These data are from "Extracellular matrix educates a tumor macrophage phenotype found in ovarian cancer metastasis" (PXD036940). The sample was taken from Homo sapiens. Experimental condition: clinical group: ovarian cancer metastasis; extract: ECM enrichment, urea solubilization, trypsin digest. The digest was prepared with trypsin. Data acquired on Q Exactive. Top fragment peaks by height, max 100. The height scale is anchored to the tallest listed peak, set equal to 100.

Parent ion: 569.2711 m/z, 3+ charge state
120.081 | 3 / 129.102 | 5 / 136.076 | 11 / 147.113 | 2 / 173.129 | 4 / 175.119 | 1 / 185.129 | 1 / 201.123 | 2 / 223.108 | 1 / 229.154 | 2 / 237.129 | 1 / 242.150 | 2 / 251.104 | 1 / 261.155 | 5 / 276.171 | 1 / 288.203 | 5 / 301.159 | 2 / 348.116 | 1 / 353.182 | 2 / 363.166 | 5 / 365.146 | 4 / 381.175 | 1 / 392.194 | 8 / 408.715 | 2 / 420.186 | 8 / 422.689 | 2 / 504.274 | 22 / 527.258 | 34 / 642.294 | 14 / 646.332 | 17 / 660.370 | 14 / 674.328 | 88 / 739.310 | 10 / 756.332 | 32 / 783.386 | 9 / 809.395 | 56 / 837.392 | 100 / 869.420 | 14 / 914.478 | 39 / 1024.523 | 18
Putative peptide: [+43.0058]-TRPEFYLNSYMNK (prob. 0.85)
Chemical formula: C76H112N20O23S
Calculated mass: 1704.7930 Da
Precursor error: -0.9 ppm
Share of listed intensity explained: 74%
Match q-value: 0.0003
Source protein: Collagen alpha-3(VI) chain (COL6A3, P12111)
Organism: Homo sapiens
Measured neutral mass: 1704.791 Da
Fragment matches:
147.113 y(1)
261.155 y(2)
392.194 y(3)
642.294 y(5)
756.332 y(6)
869.420 y(7)
301.159 b(2)
527.258 b(4)
674.328 b(5)
837.392 b(6)
129.102 y(1)-H2O
739.310 y(6)-NH3
646.332 a(5)
809.395 a(6)
223.108 internal-SY-CO
251.104 internal-SY
365.146 internal-NSY
120.081 F immonium
136.076 Y immonium